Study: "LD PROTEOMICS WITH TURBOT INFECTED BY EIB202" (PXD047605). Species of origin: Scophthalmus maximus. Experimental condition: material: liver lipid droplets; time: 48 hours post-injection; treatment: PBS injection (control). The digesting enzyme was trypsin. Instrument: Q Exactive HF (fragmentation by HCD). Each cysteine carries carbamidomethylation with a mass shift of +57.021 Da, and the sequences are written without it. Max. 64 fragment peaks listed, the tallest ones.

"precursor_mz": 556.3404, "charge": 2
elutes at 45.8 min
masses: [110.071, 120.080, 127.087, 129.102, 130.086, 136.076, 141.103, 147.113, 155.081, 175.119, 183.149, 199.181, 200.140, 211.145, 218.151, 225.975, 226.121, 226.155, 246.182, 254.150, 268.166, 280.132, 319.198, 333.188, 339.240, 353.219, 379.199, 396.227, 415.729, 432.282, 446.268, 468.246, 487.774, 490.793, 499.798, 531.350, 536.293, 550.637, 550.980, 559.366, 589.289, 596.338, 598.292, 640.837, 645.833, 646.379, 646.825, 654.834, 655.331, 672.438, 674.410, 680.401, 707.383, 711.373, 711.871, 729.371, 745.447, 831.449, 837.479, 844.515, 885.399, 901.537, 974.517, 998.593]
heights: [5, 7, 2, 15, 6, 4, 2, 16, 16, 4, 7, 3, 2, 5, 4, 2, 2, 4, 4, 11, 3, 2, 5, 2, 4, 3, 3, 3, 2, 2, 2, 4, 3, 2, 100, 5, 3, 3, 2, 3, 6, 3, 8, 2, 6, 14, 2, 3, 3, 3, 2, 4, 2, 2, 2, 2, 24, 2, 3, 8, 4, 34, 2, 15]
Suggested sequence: IPGVVDVITAK
Conf.: high
Modified residues: none
Calculated monoisotopic mass: 1110.6649 Da
Bonds covered: 10 of 10
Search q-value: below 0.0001
Measured neutral mass: 1110.666 Da
Fragment ions: 499.798 is y10++, 901.537 is y9, 745.447 is y7, 155.081 is PG internal, 147.113 is y1, 998.593 is y10, 129.102 is y1-H2O, 646.379 is y6, 254.150 is PGV internal, 844.515 is y8, 183.149 is a2, 130.086 is y1-NH3, 319.198 is y3, 211.145 is b2, 531.350 is y5, 680.401 is b7, 218.151 is y2, 468.246 is PGVVD internal, 353.219 is PGVV internal, 268.166 is b3, 127.087 is PG-CO internal, 432.282 is y4, 200.140 is y2-H2O, 490.793 is y10-H2O++